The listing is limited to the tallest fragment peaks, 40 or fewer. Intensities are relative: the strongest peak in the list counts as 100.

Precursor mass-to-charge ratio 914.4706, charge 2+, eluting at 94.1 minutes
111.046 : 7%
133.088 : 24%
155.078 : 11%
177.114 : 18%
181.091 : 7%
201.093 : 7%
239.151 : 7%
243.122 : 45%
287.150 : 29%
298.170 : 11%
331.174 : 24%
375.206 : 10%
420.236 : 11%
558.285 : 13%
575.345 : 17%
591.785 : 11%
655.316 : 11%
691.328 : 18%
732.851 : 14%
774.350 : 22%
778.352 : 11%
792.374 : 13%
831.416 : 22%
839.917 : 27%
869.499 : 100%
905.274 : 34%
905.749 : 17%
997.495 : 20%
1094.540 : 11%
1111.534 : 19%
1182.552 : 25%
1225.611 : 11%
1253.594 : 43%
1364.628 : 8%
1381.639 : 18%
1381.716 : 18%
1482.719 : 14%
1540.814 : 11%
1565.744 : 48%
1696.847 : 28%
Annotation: 575.345 is y5; 1540.814 is y15; 558.285 is b5; 997.495 is b9; 1111.534 is b10 +N; 1182.552 is b11 +A; 591.785 is b11^2; 1253.594 is b12 +A; 1381.639 is b13 +Q; 691.328 is b13^2; 1482.719 is b14 +T; 792.374 is b15^2 +T; 1696.847 is b16 +L; 1364.628 is b13-17; 732.851 is b14-18^2; 1565.744 is b15-18; 839.917 is b16-18^2; 1225.611 is a12
Top hit: TWGGRPENVNAAQTTLL 99%
Chemical formula: C79H126N24O26 | Monoisotopic mass: 1826.9275 Da | Intensity explained: 44% | Bonds covered: 10 of 16 | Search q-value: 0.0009 | Source protein: Fructose-bisphosphate aldolase 2, chloroplastic (FBA2, Q944G9) | Protein's organism: Arabidopsis thaliana | Termini: one end was not made by the enzyme

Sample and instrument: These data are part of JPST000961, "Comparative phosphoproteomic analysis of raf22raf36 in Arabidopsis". The sample comes from Arabidopsis thaliana. Proteins were cut into peptides with trypsin. Which instrument? TripleTOF 5600.